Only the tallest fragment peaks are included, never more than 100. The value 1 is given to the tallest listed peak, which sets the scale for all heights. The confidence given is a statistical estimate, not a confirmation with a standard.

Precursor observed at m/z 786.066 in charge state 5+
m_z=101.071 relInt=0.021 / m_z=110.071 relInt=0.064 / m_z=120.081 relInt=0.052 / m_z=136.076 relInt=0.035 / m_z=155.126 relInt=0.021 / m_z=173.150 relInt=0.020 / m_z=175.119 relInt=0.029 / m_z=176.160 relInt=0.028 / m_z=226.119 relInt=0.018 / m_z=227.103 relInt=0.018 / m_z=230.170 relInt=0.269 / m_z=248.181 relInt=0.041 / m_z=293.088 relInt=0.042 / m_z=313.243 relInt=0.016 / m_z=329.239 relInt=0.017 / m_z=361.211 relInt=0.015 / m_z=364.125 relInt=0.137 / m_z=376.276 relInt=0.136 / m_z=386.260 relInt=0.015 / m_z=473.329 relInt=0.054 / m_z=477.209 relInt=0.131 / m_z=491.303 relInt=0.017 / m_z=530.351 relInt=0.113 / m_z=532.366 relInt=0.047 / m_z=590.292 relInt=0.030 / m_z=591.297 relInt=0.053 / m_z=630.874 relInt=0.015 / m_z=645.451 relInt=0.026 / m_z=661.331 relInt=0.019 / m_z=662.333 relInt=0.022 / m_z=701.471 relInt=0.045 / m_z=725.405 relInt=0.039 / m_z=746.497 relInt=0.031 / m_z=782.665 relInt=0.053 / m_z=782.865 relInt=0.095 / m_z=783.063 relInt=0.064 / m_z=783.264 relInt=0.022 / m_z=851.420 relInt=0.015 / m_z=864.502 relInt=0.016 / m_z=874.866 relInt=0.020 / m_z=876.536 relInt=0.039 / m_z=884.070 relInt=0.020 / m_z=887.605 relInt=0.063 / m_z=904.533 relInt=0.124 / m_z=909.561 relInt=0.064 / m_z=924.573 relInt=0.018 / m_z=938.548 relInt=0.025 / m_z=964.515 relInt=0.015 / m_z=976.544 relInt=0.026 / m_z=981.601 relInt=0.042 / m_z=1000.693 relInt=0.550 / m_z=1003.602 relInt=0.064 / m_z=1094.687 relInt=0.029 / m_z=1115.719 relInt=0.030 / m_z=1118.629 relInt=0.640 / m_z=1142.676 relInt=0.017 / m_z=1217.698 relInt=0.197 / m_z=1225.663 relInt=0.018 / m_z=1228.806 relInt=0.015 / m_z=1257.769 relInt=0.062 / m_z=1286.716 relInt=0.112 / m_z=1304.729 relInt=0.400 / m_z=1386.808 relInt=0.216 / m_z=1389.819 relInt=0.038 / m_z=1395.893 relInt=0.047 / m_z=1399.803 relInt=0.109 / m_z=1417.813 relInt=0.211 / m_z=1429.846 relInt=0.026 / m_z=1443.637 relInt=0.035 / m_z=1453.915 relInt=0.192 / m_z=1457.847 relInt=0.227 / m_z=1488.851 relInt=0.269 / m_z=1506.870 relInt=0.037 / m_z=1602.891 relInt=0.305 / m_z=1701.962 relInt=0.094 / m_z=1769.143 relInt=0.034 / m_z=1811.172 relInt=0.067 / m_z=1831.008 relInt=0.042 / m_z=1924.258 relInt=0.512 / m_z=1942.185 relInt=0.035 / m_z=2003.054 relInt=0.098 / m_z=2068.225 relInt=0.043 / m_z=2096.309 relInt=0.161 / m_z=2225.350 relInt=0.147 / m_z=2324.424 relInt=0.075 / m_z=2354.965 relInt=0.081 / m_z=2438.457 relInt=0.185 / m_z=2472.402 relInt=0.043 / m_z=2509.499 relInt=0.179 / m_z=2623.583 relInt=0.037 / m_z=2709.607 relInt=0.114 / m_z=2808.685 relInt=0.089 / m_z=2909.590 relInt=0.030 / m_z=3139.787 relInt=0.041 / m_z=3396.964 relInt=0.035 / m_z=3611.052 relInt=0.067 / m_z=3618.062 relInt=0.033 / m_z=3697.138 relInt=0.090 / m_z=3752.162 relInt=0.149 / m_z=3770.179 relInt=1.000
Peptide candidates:
1. (tmt)-MK(tmt)GEVDVSLANVEGDLK(tmt)GPALDIK(tmt)GPK(tmt)	0.99
Modified residues: a TMT 6/10/11-plex tag on the N-terminus, a TMT 6/10/11-plex tag on K2, a TMT 6/10/11-plex tag on K17, a TMT 6/10/11-plex tag on K24 and a TMT 6/10/11-plex tag on K27 | Calculated mass: 3925.2936 Da | Explained intensity: 62% | Bond coverage: 21 of 26 | Protein match: Neuroblast differentiation-associated protein AHNAK (AHNAK, Q09666) | Species: Homo sapiens | Measured neutral mass: 3925.294 Da | Stretches of unproven order: K2-E4, G14-D15, G18-A20
Matched peaks:
226.119 int. GPA
230.170 whole tag
361.211 b1+
376.276 y1+
473.329 y2+
530.351 y3+
782.665 parent-NH3^5
782.865 parent-NH3^5 iso1
783.063 parent-NH3^5 iso2
783.264 parent-NH3^5 iso3
874.866 y19+++
876.536 a4+
887.605 y4+
904.533 b4+
1000.693 y5+
1003.602 b5+
1115.719 y6+
1118.629 b6+
1217.698 b7+
1228.806 y7+
1286.716 b8-H2O+
1304.729 b8+
1389.819 a9+
1399.803 b9-H2O+
1417.813 b9+
1453.915 y10+
1488.851 b10+
1602.891 b11+
1701.962 b12+
1811.172 y11+
1831.008 b13+
1924.258 y12+
2003.054 b15+
2096.309 y14+
2225.350 y15+
2324.424 y16+
2438.457 y17+
2509.499 y18+
2709.607 y20+
2808.685 y21+
2909.590 b22-NH3+
3396.964 b24+

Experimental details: Sample origin: Homo sapiens. Conditions of this sample: material: esophageal biopsy; multiplexed: Barrett's esophagus, paired adjacent normal and non-Barrett's control biopsies. Cleaved with trypsin. The data come from Q Exactive HF-X. Fragment peaks have been charge-reduced to 1+ wherever their charge could be determined.